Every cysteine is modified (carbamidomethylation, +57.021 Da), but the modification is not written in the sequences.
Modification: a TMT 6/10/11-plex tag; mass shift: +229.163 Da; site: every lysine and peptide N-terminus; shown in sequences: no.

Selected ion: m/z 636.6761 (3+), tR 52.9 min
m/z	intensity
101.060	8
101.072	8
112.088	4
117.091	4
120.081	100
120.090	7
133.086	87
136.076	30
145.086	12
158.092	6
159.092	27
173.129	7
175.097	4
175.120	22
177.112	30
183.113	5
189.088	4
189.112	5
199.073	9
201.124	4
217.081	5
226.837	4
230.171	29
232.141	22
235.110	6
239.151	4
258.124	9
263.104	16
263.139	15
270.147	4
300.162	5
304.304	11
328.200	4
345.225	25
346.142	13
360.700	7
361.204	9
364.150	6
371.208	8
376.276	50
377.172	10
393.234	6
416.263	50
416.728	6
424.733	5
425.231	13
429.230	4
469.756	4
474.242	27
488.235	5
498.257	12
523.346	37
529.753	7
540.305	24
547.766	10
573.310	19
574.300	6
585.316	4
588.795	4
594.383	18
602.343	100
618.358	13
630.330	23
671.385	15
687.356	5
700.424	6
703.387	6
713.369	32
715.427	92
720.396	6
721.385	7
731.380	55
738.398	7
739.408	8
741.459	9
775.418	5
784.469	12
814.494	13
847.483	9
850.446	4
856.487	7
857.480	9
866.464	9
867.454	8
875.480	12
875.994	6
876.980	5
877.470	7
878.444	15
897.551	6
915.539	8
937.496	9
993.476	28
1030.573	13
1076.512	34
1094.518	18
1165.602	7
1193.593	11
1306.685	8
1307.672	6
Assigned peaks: 175.12 y1 +R, 232.14 y2 +G, 345.23 y3 +I, 416.26 y4 +A, 602.34 y5 +W, 715.43 y6 +L, 814.49 y7 +V, 915.54 y8 +T, 1030.57 y9 +D, 474.24 b2 +ED, 573.31 b3 +V, 630.33 b4 +G, 731.38 b5 +T, 878.44 b6 +F, 993.48 b7 +D, 1094.52 b8 +T, 1193.59 b9 +V, 1306.69 b10 +L, 158.09 y1-17, 328.20 y3-17, 585.32 y5-17, 713.37 b5-18, 1076.51 b8-18, 703.39 a5, 1165.60 a9, 173.13 internal TV-28, 183.11 internal TV-18, 189.09 internal DT-28, 199.07 internal DT-18, 201.12 internal TV, 217.08 internal DT, 235.11 internal FD-28, 258.12 internal WA, 263.10 internal FD, 346.14 internal TFD-18, 364.15 internal TFD, 371.21 internal LWA, 112.09 imm R-17, 120.08 imm F, 159.09 imm W, 230.17 intact tag
Possible sequences:
1) EDVGTFDTVLWAIGR | confident, 99%
Modifications: only the fixed ones
Error: +3.8 ppm
Cleavages seen: 13 of 14
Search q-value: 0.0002
Protein: Thioredoxin reductase 2, mitochondrial (Txnrd2, Q9Z0J5)
Location: 306-320
Protein's organism: Rattus norvegicus

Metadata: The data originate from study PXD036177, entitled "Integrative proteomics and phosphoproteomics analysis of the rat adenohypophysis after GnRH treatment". Sample from Rattus norvegicus. The sample: material: adenohypophysis; multiplexed conditions: negative control and GnRH (gonadorelin) treated. Proteolytic enzyme: trypsin. Fragment spectra were generated by HCD and measured on Q Exactive HF.